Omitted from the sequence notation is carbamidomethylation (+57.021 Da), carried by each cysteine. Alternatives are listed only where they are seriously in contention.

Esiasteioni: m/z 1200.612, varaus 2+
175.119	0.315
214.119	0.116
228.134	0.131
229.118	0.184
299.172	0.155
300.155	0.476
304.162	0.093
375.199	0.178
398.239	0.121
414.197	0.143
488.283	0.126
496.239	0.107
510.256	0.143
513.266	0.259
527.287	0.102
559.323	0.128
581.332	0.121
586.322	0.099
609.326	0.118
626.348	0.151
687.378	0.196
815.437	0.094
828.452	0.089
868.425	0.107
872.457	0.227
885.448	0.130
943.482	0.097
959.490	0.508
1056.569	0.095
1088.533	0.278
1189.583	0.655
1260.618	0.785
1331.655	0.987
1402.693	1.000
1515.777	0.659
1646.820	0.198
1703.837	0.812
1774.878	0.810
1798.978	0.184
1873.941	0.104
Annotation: y1 at 175.119 | y2 at 304.162 | y3 at 375.199 | y4 at 488.283 | y5 at 559.323 | y7 at 687.378 | y9 at 815.437 | y10 at 872.457 | y11 at 959.490 | y12 at 1088.533 | y13 at 1189.583 | y14 at 1260.618 | y15 at 1331.655 | y16 at 1402.693 | y17 at 1515.777 | y18 at 1646.820 | y19 at 1703.837 | y20 at 1774.878 | y21 at 1873.941 | b2 at 229.118 | b3 at 300.155 | b5 at 527.287 | b6 at 626.348 | b9 at 885.448 | b5-NH3 at 510.256 | b6-NH3 at 609.326 | b9-NH3 at 868.425 | int. NV at 214.119 | int. LN at 228.134 | int. ALN at 299.172 | int. ALNV at 398.239 | int. DALN at 414.197
Proposed peptide: LDALNVAGMLAAATESGGAGAALAER
ID confidence: 99%
Runners-up: none
Molecular formula: C100H170N30O36S | Monoisotopic mass: 2399.2115 Da | Intensity explained: 91% | Measured neutral mass: 2399.209 Da | Stretches of unproven order: L1-D2, L4-N5, G18-A19, G20-A21

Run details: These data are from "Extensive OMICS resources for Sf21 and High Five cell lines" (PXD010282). Species in the dataset: Spodoptera frugiperda and Trichoplusia ni. Experimental condition: strain: Sf21; material: cells; extract: tryptic peptides, high pH reversed-phase prefractionated; method: MaxQuant Andromeda peak list, HCD FTMS. Proteins were cut into peptides with trypsin. Where isotope peaks gave a fragment's charge, it was converted to its singly charged m/z.